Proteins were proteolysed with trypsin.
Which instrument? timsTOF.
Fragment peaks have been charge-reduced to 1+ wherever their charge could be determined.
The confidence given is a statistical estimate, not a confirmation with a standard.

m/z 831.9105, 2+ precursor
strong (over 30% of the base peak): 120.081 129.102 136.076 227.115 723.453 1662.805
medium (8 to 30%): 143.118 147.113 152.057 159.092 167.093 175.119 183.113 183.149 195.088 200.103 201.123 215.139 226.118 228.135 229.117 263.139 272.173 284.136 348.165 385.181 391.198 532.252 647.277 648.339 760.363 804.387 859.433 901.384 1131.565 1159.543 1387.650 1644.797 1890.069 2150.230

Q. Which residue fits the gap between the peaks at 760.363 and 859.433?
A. Observed 99.070, residue mass 99.068, matched to valine (V).

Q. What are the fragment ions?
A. 227.12 = y2 +HA, 284.14 = y3 +G, 385.18 = y4 +T, 532.25 = y5 +F, 647.28 = y6 +D, 760.36 = y7 +I, 859.43 = y8 +V, 1159.54 = y11 +GQD, 1387.65 = y13 +DL, 391.20 = b3 +KFD, 804.39 = b7, 1131.57 = b10 +VID, 1662.81 = prec, 120.08 = imm F

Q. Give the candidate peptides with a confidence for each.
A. KFDLGQDVIDFTGHA
Match probability: 99%
Also possible: none in contention

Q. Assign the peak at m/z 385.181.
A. The ion at m/z 385.181 is y4, corresponding to the last 4 residues (TGHA), charge 1+.

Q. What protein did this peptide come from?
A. Rab GDP dissociation inhibitor alpha (Gdi1, P50396), residues 174 to 188.

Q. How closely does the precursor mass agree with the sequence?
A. That is an error of +0.9 ppm, since the calculated m/z is 831.9097.

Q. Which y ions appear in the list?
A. y2, y3, y4, y5, y6, y7, y8, y11 and y13.